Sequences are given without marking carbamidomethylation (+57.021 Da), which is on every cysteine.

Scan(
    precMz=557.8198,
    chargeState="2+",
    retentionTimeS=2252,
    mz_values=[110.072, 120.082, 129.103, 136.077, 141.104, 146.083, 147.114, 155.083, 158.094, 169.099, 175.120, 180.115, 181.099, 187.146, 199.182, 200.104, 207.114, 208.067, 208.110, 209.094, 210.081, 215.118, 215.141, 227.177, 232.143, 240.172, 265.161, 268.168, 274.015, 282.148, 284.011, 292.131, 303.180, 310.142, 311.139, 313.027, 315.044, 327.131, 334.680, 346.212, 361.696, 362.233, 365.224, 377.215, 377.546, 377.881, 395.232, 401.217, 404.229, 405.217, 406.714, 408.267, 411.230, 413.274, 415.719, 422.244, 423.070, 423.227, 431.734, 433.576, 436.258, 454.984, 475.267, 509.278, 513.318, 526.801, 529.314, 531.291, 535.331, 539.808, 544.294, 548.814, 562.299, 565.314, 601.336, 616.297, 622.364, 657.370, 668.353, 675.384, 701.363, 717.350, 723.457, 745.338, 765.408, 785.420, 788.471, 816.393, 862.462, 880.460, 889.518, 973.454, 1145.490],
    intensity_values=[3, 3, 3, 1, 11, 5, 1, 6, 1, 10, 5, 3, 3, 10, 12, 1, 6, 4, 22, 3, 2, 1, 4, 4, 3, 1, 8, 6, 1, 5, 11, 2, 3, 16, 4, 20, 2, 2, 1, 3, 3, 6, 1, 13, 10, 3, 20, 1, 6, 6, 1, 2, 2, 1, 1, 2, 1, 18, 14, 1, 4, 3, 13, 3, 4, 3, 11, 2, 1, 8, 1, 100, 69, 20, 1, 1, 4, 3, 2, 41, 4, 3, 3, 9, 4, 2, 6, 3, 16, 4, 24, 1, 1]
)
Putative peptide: QPTLLSATAGR - near certain
Modifications: none | Monoisotopic mass: 1113.6142 Da | Error: +9.7 ppm | Source protein: AT-rich interactive domain-containing protein 3B (ARID3B, Q8IVW6) | Position in protein: 49-59 | Protein's organism: Homo sapiens | Residues the ladder does not order: Q1-P2
Peak identities: 548.814 is p-18(2+); 562.299 is y6; 675.384 is y7; 889.518 is y9; 208.110 is b2-18; 423.227 is b4-17; 310.142 is b3-17; 475.267 is y5; 199.182 is int. LL-28; 187.146 is int. TL-28; 788.471 is y8; 404.229 is y4; 175.120 is y1; 622.364 is b6-18; 227.177 is int. LL; 215.141 is int. TL; 436.258 is y9-18(2+); 209.094 is b2-17; 657.370 is y7-18; 303.180 is y3; 232.143 is y2; 422.244 is b4-18; 158.094 is y1-17; 544.294 is y6-18; 215.118 is y2-17; 535.331 is b5-18

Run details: Derived from Homo sapiens. Frag. method: HCD.